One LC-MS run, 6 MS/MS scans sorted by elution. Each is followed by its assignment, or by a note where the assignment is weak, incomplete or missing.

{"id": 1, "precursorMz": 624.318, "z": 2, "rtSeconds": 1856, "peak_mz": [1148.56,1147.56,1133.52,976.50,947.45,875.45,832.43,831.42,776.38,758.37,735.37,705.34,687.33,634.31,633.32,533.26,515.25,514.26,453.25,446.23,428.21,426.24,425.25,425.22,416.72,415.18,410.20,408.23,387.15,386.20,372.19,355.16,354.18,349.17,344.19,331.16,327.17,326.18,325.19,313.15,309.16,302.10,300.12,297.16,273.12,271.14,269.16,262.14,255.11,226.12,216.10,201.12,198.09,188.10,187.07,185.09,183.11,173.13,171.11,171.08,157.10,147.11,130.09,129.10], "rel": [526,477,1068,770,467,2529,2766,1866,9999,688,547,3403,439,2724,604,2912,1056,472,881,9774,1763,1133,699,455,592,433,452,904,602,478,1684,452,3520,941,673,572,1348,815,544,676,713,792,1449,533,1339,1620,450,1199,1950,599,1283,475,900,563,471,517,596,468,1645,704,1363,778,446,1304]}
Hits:
* VGNTVAATSPSDK with an M+1 precursor (confidence 0.99)
Share of listed intensity explained: 76%; Cleavages seen: 12 of 12; Protein: Outer membrane autotransporter barrel domain protein (HMPREF0397_0489, D5RBA4); Organism: Fusobacterium nucleatum
Peaks accounted for: 129.10 a2 | 130.09 y1-NH3 | 147.11 y1 | 157.10 b2 | 171.11 VA internal | 173.13 TV-CO internal | 183.11 TV-H2O internal | 185.09 SP internal | 188.10 NT-CO internal | 198.09 NT-H2O internal | 201.12 TV internal | 216.10 NT internal | 255.11 GNT-H2O internal | 262.14 y2 | 271.14 b3 | 273.12 GNT internal | 300.12 PSD internal | 331.16 y3-H2O | 344.19 a4 | 349.17 y3 | 354.18 b4-H2O | 355.16 b4-NH3 | 372.19 b4 | 386.20 NTVA internal | 387.15 SPSD internal | 428.21 y4-H2O | 446.23 y4 | 453.25 b5-H2O | 515.25 y5-H2O | 533.26 y5 | 634.31 y6 | 687.33 y7-H2O | 705.34 y7 | 758.37 y8-H2O | 776.38 y8 | 875.45 y9 | 976.50 y10 | 1147.56 y12 | 1148.56 y12 M+1

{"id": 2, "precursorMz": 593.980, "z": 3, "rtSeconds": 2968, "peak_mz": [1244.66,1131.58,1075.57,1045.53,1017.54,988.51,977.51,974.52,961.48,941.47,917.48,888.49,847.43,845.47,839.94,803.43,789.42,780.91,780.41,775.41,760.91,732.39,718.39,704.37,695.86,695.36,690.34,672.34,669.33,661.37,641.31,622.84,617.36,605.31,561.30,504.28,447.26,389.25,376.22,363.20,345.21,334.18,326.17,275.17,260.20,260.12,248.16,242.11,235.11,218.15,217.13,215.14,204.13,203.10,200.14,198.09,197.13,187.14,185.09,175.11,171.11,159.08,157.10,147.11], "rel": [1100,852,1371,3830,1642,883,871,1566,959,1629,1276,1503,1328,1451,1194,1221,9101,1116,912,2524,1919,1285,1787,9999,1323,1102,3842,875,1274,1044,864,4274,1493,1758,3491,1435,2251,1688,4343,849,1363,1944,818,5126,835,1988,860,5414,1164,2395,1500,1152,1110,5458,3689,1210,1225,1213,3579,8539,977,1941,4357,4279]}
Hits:
* TTGIYGK[Methyl]GANIENATGAK (confidence 0.90)
Share of listed intensity explained: 70%; Cleavages seen: 16 of 17; Protein: Outer membrane autotransporter barrel domain protein (HMPREF0397_1639, D5REK4); Organism: Fusobacterium nucleatum
Peaks accounted for: 147.11 y1 | 159.08 TG internal | 171.11 GI internal | 175.11 a2 | 185.09 b2-H2O | 200.14 y2-H2O | 203.10 b2 | 218.15 y2 | 242.11 b3-H2O | 260.12 b3 | 275.17 y3 | 334.18 GIY internal | 363.20 YGK[Methyl] internal | 376.22 y4 | 447.26 y5 | 561.30 y6 | 622.84 y13 2+ | 672.34 y7-H2O | 690.34 y7 | 695.36 y14-H2O 2+ | 695.86 y14-NH3 2+ | 704.37 y14 2+ | 760.91 y15 2+ | 780.41 y16-H2O 2+ | 780.91 y16-NH3 2+ | 789.42 y16 2+ | 803.43 y8 | 839.94 y17 2+ | 917.48 y9 | 977.51 b10 | 988.51 y10 | 1045.53 y11 | 1244.66 y13

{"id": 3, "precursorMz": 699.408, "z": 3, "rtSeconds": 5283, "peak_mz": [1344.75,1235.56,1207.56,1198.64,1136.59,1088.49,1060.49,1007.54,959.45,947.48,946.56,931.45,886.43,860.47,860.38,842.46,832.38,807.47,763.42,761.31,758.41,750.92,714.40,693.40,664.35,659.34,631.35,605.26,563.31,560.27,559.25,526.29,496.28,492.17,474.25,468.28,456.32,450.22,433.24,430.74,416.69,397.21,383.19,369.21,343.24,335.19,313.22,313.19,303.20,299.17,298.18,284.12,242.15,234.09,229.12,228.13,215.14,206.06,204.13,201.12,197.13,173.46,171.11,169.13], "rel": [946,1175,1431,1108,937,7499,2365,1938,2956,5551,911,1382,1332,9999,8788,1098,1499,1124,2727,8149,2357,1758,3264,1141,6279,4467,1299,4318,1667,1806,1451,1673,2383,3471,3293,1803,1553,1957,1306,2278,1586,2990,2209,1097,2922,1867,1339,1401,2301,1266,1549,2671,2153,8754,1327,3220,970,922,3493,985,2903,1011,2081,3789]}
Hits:
* GIGIAALGVNGNISK[Methyl]TDVVVGK (confidence 0.30)
* GIGIAALGVNGNISKTD[Methyl]VVVGK (confidence 0.05)
The site of the modification is ambiguous.
Peaks accounted for, taking the likeliest candidate: 171.11 b2 | 204.13 y2 | 228.13 b3 | 303.20 y3 | 750.92 y15 2+ | 807.47 y16 2+ | 946.56 y9 | 1344.75 y13

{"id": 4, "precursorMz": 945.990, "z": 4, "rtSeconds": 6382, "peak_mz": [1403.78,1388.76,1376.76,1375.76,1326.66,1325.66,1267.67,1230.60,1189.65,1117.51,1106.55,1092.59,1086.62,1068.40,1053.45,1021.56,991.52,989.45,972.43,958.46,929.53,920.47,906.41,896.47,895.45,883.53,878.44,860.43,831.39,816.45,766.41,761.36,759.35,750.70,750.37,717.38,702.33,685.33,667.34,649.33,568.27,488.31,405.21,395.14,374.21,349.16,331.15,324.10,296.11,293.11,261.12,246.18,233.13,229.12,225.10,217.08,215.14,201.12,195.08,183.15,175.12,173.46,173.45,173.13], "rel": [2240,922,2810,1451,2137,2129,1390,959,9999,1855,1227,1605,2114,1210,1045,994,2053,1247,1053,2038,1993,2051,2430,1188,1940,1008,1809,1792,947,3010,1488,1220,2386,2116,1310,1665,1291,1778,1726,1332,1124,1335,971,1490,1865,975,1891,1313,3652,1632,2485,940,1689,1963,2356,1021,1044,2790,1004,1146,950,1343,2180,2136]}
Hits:
* NPHSIETVVEYNLDNKGTDHITLPYIVNDELVK with an M+1 precursor (confidence 0.80)
Peaks accounted for: 195.08 b2-NH3 | 246.18 y2 | 331.15 b3-H2O | 349.16 b3 | 374.21 LPY internal | 488.31 y4 | 717.38 y6 | 761.36 b7-H2O | 816.45 y7 | 860.43 b8-H2O | 878.44 b8 | 929.53 y8 | 1092.59 y9 | 1106.55 b10 | 1189.65 y10 | 1230.60 b22-H2O 2+ | 1403.78 y12

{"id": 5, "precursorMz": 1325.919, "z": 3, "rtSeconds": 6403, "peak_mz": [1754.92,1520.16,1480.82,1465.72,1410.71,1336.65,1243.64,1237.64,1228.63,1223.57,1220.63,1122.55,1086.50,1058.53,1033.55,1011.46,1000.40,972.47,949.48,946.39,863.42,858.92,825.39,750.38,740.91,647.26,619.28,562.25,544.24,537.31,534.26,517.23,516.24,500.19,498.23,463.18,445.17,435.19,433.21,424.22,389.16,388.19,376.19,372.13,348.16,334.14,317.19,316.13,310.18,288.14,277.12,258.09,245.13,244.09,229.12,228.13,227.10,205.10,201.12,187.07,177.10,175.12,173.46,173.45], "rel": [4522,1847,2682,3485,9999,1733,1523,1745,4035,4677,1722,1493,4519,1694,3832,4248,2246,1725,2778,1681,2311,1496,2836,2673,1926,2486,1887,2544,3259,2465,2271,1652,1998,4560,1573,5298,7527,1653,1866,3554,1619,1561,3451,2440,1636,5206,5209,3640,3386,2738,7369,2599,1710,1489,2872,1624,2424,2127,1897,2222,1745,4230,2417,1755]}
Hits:
* EGFEVLDFPC[Carbamidomethyl]NQFGNQAPESNEEIHNFC[Carbamidomethyl]QLNYK with an M+1 precursor (confidence 0.30)
* EGFEVLDFPC[Carbamidomethyl]N[Deamidated]QFGNQAPESNEEIHNFC[Carbamidomethyl]QLNYK (confidence 0.25)
* EGFEVLDFPC[Carbamidomethyl]NQFGN[Deamidated]QAPESNEEIHNFC[Carbamidomethyl]QLNYK (confidence 0.20)
* EGFEVLDFPC[Carbamidomethyl]NQFGNQ[Deamidated]APESNEEIHNFC[Carbamidomethyl]QLNYK (confidence 0.05)
Either deamidation, or the instrument picked a heavier isotope.
Protein: Glutathione peroxidase (gpo, D5RDH2); Organism: Fusobacterium nucleatum
Peaks accounted for, taking the likeliest candidate: 187.07 b2 | 310.18 y2 | 316.13 b3-H2O | 334.14 b3 | 372.13 PC[Carbamidomethyl]N internal | 376.19 FEV internal | 424.22 y3 | 433.21 GFEV internal | 435.19 a4 | 445.17 b4-H2O | 463.18 b4 | 500.19 PC[Carbamidomethyl]NQ internal | 534.26 a5 | 537.31 y4 | 544.24 b5-H2O | 562.25 b5 | 647.26 PC[Carbamidomethyl]NQF internal | 825.39 y6 | 972.47 y7 | 1011.46 y16 2+ | 1086.50 y8 | 1223.57 y9 | 1336.65 y10

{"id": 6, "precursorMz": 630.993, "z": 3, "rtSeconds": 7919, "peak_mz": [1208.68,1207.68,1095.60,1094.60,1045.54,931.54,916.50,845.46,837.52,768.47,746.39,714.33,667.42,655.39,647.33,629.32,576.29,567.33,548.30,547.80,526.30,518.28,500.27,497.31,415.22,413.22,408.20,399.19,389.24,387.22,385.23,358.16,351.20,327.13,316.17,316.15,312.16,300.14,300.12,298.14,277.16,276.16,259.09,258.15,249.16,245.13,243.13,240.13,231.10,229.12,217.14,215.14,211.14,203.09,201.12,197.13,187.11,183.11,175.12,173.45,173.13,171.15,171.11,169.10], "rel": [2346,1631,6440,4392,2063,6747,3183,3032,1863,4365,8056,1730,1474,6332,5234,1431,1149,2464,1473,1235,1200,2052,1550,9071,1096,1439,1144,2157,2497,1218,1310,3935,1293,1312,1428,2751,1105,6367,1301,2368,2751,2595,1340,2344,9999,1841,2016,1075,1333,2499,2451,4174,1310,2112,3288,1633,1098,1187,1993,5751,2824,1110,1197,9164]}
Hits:
* VTDVTESIEAVVEEIEK with an M+1 precursor (confidence 0.99)
Share of listed intensity explained: 30%; Cleavages seen: 11 of 16; Protein: tRNA (guanine-N(1)-)-methyltransferase C-terminal domain-containing protein (HMPREF0397_2116, D5RFY1); Organism: Fusobacterium nucleatum
Peaks accounted for: 173.13 a2 | 183.11 b2-H2O | 201.12 b2 | 258.15 y2-H2O | 276.16 y2 | 298.14 b3-H2O | 316.15 b3 | 358.16 VEE internal | 387.22 a4 | 389.24 y3 | 415.22 b4 | 500.27 y4-H2O | 518.28 y4 | 629.32 y5-H2O | 647.33 y5 | 714.33 b7-H2O | 746.39 y6 | 845.46 y7 | 916.50 y8 | 1045.54 y9

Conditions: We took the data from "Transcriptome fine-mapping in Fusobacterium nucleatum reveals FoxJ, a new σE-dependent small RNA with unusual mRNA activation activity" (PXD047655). Sample organism: Fusobacterium nucleatum subsp. nucleatum ATCC 23726. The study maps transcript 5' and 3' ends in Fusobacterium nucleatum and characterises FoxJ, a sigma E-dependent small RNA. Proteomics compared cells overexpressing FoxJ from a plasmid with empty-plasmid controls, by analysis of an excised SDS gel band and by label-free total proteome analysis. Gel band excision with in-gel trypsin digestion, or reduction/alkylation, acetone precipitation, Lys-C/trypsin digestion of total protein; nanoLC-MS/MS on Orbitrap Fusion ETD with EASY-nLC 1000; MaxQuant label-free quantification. Recorded for this sample: strain: ATCC 23726; material: cells; genome: NZ_CP028109.1. The protease here was trypsin. How were the spectra acquired? On Orbitrap Fusion, using HCD.